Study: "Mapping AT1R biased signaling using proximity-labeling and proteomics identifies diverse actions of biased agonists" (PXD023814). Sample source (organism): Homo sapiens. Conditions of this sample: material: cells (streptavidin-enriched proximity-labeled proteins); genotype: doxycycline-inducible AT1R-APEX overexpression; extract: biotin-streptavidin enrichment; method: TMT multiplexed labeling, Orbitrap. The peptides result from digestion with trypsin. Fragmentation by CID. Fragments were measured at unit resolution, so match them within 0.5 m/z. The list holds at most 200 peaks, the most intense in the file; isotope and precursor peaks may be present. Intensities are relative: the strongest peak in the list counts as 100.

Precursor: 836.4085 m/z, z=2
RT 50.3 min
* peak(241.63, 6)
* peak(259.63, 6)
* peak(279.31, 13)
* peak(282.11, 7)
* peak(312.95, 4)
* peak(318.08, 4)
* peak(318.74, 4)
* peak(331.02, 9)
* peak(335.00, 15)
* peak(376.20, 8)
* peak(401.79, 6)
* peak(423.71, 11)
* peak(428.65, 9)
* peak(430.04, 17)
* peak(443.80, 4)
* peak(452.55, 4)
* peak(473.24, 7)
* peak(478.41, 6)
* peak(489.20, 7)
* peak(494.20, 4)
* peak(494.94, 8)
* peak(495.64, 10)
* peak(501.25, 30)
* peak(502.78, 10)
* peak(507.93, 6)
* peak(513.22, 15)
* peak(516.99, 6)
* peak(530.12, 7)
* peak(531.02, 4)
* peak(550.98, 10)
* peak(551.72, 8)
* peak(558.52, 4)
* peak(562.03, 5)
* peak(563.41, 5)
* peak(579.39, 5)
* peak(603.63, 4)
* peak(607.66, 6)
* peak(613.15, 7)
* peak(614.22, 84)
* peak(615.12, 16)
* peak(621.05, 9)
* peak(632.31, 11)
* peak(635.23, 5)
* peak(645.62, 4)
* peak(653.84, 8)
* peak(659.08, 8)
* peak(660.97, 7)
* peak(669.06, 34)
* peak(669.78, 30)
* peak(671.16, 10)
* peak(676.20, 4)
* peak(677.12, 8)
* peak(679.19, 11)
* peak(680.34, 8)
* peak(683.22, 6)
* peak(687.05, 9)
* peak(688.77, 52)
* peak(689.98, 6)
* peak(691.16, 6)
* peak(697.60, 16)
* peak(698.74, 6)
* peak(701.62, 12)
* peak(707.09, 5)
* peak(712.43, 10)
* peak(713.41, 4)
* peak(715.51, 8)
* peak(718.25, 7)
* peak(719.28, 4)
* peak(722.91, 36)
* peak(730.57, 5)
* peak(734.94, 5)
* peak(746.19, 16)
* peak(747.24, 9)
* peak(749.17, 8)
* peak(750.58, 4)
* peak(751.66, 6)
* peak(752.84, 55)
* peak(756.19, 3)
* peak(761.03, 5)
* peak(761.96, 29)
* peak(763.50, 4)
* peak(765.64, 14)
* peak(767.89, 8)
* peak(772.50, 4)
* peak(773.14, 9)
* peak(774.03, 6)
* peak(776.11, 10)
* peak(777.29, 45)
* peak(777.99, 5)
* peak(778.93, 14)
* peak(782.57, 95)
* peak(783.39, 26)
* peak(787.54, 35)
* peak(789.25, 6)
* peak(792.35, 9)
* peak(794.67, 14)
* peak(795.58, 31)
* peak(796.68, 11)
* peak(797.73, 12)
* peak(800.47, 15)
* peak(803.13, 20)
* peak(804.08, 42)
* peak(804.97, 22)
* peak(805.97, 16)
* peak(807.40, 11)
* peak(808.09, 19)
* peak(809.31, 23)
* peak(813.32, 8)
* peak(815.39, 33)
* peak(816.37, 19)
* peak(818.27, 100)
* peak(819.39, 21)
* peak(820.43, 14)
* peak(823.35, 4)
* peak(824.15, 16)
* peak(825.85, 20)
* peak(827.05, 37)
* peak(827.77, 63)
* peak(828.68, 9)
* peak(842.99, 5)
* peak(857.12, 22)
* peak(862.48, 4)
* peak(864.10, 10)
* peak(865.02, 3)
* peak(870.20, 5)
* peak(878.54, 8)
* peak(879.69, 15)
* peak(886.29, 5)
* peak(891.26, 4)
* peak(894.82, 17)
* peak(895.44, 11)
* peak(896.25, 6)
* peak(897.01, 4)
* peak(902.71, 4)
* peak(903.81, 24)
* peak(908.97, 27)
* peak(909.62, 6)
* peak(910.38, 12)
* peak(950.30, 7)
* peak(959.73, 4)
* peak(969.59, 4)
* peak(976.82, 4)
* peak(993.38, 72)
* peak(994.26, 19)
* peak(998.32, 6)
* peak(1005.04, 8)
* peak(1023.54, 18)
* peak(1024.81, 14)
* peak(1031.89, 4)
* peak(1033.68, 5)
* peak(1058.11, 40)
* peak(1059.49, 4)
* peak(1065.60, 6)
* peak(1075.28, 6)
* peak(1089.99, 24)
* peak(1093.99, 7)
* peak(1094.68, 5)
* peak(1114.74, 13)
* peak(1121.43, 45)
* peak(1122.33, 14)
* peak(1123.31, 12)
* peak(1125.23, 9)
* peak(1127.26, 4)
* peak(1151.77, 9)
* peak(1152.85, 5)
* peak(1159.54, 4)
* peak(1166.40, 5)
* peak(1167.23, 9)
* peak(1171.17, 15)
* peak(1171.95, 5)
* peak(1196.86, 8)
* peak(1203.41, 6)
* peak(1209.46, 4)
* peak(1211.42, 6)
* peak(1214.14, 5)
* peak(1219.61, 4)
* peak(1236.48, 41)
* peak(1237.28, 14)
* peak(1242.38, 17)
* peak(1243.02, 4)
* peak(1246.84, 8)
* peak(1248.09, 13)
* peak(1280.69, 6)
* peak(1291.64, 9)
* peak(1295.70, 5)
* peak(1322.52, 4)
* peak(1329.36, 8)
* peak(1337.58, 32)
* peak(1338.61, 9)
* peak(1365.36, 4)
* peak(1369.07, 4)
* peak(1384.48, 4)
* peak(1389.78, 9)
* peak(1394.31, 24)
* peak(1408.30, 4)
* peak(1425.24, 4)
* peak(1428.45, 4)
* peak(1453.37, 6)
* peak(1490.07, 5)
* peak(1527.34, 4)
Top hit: [TMT6plex]-TVAIYSEQDTGQM
Confidence: 99%
Mods: a TMT 6/10/11-plex tag on the N-terminus | Precursor mass error: +0.0 ppm | Share of listed intensity explained: 22% | Bond coverage: 10 of 12 | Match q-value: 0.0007 | Protein match: Pyruvate carboxylase, mitochondrial (PC, P11498) | Species: Homo sapiens | Peptide ends: one end was not made by the enzyme | Residues the ladder does not order: G11-M13
Interpreted peaks: 335.00 is y(3) | 550.98 is y(5) | 679.19 is y(6) | 808.09 is y(7) | 1058.11 is y(9) | 1242.38 is y(11) | 331.02 is b(1) | 430.04 is b(2) | 501.25 is b(3) | 614.22 is b(4) | 777.29 is b(5) | 993.38 is b(7) | 1121.43 is b(8) | 1236.48 is b(9) | 1337.58 is b(10) | 473.24 is a(3) | 827.05 is prec-H2O^2 | 615.12 is b(4) M+1 | 994.26 is b(7) M+1 | 1122.33 is b(8) M+1 | 1338.61 is b(10) M+1